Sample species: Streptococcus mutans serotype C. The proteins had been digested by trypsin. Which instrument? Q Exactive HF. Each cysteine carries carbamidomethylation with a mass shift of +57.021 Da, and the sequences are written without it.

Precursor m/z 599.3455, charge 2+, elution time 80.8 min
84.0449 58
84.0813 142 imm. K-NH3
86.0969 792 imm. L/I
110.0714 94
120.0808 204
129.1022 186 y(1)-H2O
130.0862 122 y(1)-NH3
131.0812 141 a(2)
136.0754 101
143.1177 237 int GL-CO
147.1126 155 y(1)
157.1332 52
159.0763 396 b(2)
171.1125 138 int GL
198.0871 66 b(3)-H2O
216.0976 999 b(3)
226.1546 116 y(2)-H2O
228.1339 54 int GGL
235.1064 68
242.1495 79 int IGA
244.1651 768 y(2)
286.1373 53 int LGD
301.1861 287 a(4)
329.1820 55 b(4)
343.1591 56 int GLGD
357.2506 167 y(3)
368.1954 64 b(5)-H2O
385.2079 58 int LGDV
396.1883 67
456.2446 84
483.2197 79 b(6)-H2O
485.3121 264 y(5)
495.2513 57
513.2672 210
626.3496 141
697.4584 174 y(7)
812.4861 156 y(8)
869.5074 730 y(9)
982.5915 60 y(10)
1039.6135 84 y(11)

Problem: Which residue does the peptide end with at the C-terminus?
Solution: Lysine (K)

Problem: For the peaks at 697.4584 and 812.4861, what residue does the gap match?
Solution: Observed difference: 115.0277. Matching residue: aspartate (D). Residue mass: 115.0269.

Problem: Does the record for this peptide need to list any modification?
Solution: No modification to report.

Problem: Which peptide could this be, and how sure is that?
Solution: TGGLGDVIGALPK
Assignment confidence: firm, 99%